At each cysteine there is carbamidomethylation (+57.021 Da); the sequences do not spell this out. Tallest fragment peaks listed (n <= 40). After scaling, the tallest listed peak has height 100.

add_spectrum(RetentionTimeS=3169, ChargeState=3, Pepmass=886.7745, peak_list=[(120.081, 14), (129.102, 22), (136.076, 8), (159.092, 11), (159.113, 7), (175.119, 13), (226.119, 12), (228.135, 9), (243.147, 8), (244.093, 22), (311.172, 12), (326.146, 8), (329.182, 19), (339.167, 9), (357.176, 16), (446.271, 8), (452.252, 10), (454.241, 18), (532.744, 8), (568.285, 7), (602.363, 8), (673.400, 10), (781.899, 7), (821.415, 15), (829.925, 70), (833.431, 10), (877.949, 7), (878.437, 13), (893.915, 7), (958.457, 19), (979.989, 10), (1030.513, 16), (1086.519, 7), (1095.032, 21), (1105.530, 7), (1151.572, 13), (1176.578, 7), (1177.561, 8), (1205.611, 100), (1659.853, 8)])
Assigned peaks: 120.08 Imm-F, 159.09 Imm-W, 175.12 y1, 228.14 int(GGL), 243.15 int(NK), 244.09 b3, 326.15 int(NPN), 329.18 a4, 339.17 b4-H2O, 357.18 b4, 446.27 y4, 452.25 b5-H2O, 454.24 int(PNNK), 602.36 y6, 673.40 y7, 821.42 y15-NH3 2+, 829.93 y15 2+, 833.43 y8, 877.95 y16-H2O 2+, 878.44 y16-NH3 2+, 979.99 y17 2+, 1030.51 y18 2+, 1086.52 y19-NH3 2+, 1095.03 y19 2+, 1151.57 y20 2+, 1205.61 y11
ID: EGGLIETWNPNNKPFQCAGVALSR
How sure: secure, 99%
Runners-up: none in contention
Mods: only the fixed ones; Chemical formula: C116H180N34O36S; Calculated mass: 2657.3020 Da; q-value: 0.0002; Organism: Glycine max; Order taken from the database: E1-G3, W8-N9, P10-K13, P14-Q16, G19-V20, A21-S23

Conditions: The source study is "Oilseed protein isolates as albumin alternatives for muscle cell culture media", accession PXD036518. Sample details: organism: Glycine max; material: soybean protein isolate; extract: alkaline extraction, acid precipitation, soluble at pH 7.2, ultrafiltration 3 kDa. Peptides were produced with trypsin as the protease. Note that the data were acquired on Orbitrap Exploris 480 with HCD fragmentation.